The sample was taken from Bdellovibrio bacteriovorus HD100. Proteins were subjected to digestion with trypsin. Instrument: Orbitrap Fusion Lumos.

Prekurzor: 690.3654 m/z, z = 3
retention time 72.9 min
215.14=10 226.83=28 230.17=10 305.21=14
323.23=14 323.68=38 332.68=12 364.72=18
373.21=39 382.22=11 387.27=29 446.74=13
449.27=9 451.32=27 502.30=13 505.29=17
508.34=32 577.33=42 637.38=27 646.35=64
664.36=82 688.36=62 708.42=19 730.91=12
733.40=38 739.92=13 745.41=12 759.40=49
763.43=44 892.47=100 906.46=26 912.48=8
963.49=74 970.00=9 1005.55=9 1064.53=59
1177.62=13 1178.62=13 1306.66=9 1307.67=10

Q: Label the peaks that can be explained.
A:
387.27 → y3 +VLR
502.30 → y4 +D
688.36 → y6 +GE
759.40 → y7 +A
906.46 → y8 +F
963.49 → y9 +G
1064.53 → y10 +T
1177.62 → y11 +I
1306.66 → y12 +E
449.27 → b2 +(tmtpro)-SG
577.33 → b3 +Q
664.36 → b4 +S
763.43 → b5 +V
892.47 → b6 +E
1005.55 → b7 +I
646.35 → b4-H2O
745.41 → b5-H2O
215.14 → internal IT
305.21 → cleaved tag
1178.62 → y11 iso1
1307.67 → y12 iso1

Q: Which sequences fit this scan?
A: (tmtpro)-SGQSVEITGFAGEDVLR [99%]

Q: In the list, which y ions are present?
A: y3, y4, y6, y7, y8, y9, y10, y11 and y12.

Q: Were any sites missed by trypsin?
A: No missed cleavages.